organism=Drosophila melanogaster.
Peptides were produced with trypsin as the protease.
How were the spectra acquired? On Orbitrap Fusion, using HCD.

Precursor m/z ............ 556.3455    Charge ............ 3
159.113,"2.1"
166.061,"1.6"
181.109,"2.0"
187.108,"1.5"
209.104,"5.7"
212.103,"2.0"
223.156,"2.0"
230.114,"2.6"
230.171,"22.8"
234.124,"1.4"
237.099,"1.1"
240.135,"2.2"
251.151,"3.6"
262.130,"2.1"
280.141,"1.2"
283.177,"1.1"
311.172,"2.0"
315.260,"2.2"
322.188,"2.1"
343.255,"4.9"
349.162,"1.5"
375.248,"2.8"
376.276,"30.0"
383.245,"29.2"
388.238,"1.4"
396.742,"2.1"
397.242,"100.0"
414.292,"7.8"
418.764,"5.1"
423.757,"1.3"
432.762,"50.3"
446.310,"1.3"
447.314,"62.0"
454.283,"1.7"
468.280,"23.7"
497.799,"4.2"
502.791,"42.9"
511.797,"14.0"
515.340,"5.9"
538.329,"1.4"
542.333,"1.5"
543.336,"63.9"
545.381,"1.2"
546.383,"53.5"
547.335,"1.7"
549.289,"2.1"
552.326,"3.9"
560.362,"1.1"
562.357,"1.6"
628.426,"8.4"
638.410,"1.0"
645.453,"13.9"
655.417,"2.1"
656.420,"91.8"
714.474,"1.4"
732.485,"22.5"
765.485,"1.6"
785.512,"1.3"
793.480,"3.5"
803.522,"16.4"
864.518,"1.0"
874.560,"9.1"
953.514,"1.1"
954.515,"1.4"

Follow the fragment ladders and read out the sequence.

Precursor neutral mass is 1666.015 Da (m/z 556.3455, charge state 3+).

y series, C-terminal residue first, counted from water plus a proton (19.018):
y1 376.276: +357.258 = K(+229.16)
y2 447.314: +71.038 = A
y3 546.383: +99.069 = V
y4 645.453: +99.070 = V
y5 732.485: +87.032 = S
y6 803.522: +71.037 = A
y7 874.560: +71.038 = A
Remaining mass between the last y ion and MH+: 792.46 = a gap (residues unknown)

b ions in order from the N-terminus, measured from a proton (1.007):
b1 343.255: +342.248 = L/I with the terminal +229.16
b2 414.292: +71.037 = A
b3 543.336: +129.044 = E
b4 656.420: +113.084 = L/I
b5 793.480: +137.060 = H
b6 864.518: +71.038 = A

The sequence assigned to this spectrum is (+229.16)-LAELHAASVVAK(+229.16), and its computed mass is 1666.018 Da. Telling L from I takes more than these masses.

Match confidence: near certain, 99%
Fragment matches: 397.242 is b(5)++, 656.420 is b(4)+, 543.336 is b(3)+, 447.314 is y(2)+, 546.383 is y(3)+, 432.762 is b(6)++, 502.791 is b(8)-H2O++, 376.276 is y(1)+, 468.280 is b(7)++, 230.171 is tag ion, 732.485 is y(5)+, 803.522 is y(6)+, 511.797 is b(8)++, 645.453 is y(4)+, 874.560 is y(7)+, 628.426 is y(4)-NH3+, 414.292 is b(2)+, 515.340 is a(3)+, 209.104 is int(HA), 343.255 is b(1)+, 497.799 is y(8)-NH3++, 552.326 is b(9)-H2O++, 251.151 is int(LH), 793.480 is b(5)+, 230.114 is int(AAS), 315.260 is a(1)+, 322.188 is int(LHA), 159.113 is int(SV-CO), 181.109 is int(HA-CO), 212.103 is int(AAS-H2O), 223.156 is int(LH-CO), 765.485 is a(5)+, 187.108 is int(SV), 714.474 is y(5)-H2O+, 388.238 is b(5)-H2O++, 423.757 is b(6)-H2O++, 785.512 is y(6)-H2O+, 280.141 is int(HAA), 864.518 is b(6)+, 638.410 is b(4)-H2O+